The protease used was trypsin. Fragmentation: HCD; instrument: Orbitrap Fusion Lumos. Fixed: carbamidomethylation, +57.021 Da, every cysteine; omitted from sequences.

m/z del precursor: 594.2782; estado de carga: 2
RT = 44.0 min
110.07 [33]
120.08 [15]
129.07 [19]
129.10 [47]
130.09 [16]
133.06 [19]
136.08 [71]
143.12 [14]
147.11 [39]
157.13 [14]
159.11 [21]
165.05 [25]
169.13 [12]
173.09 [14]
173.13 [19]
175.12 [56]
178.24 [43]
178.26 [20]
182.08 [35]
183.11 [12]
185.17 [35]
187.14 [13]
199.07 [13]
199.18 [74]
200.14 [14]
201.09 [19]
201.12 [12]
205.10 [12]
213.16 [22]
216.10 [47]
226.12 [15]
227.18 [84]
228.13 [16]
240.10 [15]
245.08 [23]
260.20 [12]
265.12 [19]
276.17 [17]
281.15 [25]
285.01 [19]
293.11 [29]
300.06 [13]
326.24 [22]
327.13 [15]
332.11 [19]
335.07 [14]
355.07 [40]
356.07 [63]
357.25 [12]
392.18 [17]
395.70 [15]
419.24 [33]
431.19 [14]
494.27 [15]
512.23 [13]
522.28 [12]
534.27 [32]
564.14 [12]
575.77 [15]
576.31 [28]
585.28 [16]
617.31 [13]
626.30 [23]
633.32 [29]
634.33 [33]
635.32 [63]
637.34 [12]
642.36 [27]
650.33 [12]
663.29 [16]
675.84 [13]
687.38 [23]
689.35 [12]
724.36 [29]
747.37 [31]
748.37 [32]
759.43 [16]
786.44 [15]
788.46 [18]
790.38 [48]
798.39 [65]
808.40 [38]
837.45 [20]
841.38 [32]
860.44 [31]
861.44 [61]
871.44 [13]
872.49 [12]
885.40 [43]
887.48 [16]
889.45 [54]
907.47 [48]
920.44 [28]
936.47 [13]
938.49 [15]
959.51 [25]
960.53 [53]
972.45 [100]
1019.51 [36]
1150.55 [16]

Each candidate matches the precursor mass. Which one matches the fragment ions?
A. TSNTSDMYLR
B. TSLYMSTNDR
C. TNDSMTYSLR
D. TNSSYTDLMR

D
Matched ions (b and y): 2 for A, 1 for B, 3 for C and 8 for D.

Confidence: highly likely
Assignments:
175.12 → y1
419.24 → y3
534.27 → y4
635.32 → y5
798.39 → y6
885.40 → y7
972.45 → y8
216.10 → b2
617.31 → y5-H2O
199.07 → b2-NH3
585.28 → prec-H2O^2
136.08 → Imm-Y